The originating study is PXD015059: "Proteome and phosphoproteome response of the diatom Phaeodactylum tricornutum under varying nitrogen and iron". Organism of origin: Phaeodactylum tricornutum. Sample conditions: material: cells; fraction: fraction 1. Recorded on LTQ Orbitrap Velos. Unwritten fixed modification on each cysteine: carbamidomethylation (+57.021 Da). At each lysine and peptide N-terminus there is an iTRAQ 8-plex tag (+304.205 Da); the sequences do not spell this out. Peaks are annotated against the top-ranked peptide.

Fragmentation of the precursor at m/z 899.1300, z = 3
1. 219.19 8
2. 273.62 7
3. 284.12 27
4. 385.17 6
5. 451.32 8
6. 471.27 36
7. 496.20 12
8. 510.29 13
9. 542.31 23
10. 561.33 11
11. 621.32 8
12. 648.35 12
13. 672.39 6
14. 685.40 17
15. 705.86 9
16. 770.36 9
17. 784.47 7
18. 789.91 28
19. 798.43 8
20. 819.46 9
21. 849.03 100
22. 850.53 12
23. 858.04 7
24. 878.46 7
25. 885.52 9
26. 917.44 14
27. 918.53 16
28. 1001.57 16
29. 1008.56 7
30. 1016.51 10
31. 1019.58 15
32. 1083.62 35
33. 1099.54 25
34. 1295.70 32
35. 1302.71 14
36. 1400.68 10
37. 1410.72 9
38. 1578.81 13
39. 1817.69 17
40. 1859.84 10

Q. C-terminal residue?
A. Arginine (R)

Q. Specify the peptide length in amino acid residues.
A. Residues: 23.

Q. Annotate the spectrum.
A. 471.27 (y4) | 685.40 (y6) | 784.47 (y7) | 885.52 (y8) | 1083.62 (y10) | 542.31 (y10²⁺) | 1295.70 (y12) | 648.35 (y12²⁺) | 1410.72 (y13) | 705.86 (y13²⁺) | 1578.81 (y15) | 789.91 (y15²⁺) | 917.44 (b6) | 1016.51 (b7) | 1400.68 (b11) | 819.46 (b6-H3PO4) | 918.53 (b7-H3PO4) | 1019.58 (b8-H3PO4) | 1099.54 (b8-H2O) | 1302.71 (b11-H3PO4) | 284.12 (internal-PAD) | 385.17 (internal-TPAD) | 496.20 (internal-PADPD)

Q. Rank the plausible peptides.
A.
- S[Phospho]VGAAFVTPADPDPTTVTLPQAR - secure

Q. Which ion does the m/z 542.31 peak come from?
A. The annotation at m/z 542.31 is y10²⁺, which stands for the last 10 residues (PTTVTLPQAR), charge 2+.